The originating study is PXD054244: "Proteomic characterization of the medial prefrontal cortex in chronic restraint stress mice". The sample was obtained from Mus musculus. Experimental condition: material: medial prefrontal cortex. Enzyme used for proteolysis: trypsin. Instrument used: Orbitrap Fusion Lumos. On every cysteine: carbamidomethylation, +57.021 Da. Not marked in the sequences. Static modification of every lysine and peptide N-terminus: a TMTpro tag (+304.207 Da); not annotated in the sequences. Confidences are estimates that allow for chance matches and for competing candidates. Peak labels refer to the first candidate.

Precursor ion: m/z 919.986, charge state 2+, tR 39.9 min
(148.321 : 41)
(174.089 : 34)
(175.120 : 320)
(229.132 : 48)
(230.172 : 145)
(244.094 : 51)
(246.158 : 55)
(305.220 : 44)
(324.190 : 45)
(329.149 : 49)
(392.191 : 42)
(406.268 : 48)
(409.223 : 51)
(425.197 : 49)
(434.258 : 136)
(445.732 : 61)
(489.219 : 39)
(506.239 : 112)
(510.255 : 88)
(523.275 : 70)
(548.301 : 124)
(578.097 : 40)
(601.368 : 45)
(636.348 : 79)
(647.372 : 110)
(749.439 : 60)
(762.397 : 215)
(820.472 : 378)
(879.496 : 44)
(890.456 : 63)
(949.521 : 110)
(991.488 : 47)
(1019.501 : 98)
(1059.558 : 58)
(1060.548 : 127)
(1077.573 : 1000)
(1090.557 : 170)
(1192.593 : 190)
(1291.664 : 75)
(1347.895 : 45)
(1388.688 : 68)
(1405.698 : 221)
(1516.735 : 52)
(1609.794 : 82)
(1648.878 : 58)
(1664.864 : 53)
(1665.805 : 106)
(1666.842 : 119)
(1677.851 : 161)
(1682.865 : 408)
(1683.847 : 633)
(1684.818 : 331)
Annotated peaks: 175.120 [y1]; 246.158 [y2]; 409.223 [y3]; 636.348 [y5]; 749.439 [y6]; 820.472 [y7]; 949.521 [y8]; 1077.573 [y9]; 1192.593 [y10]; 1291.664 [y11]; 1405.698 [y12]; 434.258 [b1]; 548.301 [b2]; 647.372 [b3]; 762.397 [b4]; 890.456 [b5]; 1019.501 [b6]; 1664.864 [b12]; 229.132 [y2-NH3]; 392.191 [y3-NH3]; 506.239 [y4-NH3]; 1059.558 [y9-H2O]; 1060.548 [y9-NH3]; 1388.688 [y12-NH3]; 406.268 [a1]; 244.094 [internal-DQ]; 329.149 [internal-NVD]
Putative IDs:
1. ENVDQEALLNYAR (0.99)
Modifications: only the fixed ones | Calculated mass: 1837.9495 Da | Backbone bonds with an ion: 11 of 12